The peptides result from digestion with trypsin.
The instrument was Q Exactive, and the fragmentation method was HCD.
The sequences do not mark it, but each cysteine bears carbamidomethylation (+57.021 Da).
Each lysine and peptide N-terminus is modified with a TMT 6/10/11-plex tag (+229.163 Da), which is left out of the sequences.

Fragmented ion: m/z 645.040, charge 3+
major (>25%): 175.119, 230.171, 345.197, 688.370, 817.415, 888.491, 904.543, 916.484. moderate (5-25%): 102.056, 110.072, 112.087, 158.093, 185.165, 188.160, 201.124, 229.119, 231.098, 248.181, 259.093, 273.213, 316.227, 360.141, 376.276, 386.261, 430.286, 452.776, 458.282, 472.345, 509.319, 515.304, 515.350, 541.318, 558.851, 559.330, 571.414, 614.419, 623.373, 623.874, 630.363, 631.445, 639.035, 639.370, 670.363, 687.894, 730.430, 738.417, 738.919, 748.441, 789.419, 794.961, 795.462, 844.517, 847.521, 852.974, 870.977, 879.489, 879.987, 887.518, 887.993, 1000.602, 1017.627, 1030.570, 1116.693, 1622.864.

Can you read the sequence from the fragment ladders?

The neutral mass of the precursor (m/z 645.040, 3+) is 1932.098 Da.

y ions: C-terminus first, starting mass water plus a proton (19.018):
y1 175.119: +156.101 = R
y3 631.445: +456.326 = a gap consistent with K(+229.16) + V
y5 847.521: +216.076 = a gap consistent with D + T, or E + S
y6 904.543: +57.022 = G
y7 1017.627: +113.084 = L/I
y8 1116.693: +99.066 = V
Gap between the last y ion and the whole peptide (MH+): 816.41 = a gap that this step does not resolve

Start at 1.007 (a proton) and follow the b series from the N-terminus:
b1 345.197: +344.190 = D with the terminal +229.16
b2 458.282: +113.085 = L/I
b3 559.330: +101.048 = T
b4 688.370: +129.040 = E
b5 817.415: +129.045 = E
b6 916.484: +99.069 = V

Partial sequence: DLTEEVLG[gap 216.076][gap 456.326]R. Each L may be isoleucine.

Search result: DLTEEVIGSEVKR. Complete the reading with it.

SE accounts for the 216.076 gap (calc. 216.075).
VK(+229.16) accounts for the 456.326 gap (calc. 456.326).
Whole peptide: calculated 1932.093 Da, measured 1932.098.

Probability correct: 99%
Explained peaks: 102.06 is immonium E; 112.09 is immonium R-NH3; 158.09 is y1-NH3; 175.12 is y1; 201.12 is internal EV-CO; 229.12 is internal EV; 230.17 is intact tag; 231.10 is internal TE; 259.09 is internal EE; 316.23 is y3++; 345.20 is b1; 360.14 is internal TEE; 430.29 is a2; 452.78 is y6++; 458.28 is b2; 509.32 is y7++; 515.35 is y2-NH3; 541.32 is b3-H2O; 558.85 is y8++; 559.33 is b3; 614.42 is y3-NH3; 623.37 is y9++; 631.45 is y3; 639.04 is precursor-H2O+++; 639.37 is precursor-NH3+++; 670.36 is b4-H2O; 687.89 is y10++; 688.37 is b4; 738.42 is y11++; 789.42 is a5; 794.96 is y12++; 795.46 is y12++ 13C; 817.42 is b5; 847.52 is y5; 887.52 is y6-NH3; 888.49 is a6; 904.54 is y6; 916.48 is b6; 1000.60 is y7-NH3; 1017.63 is y7; 1116.69 is y8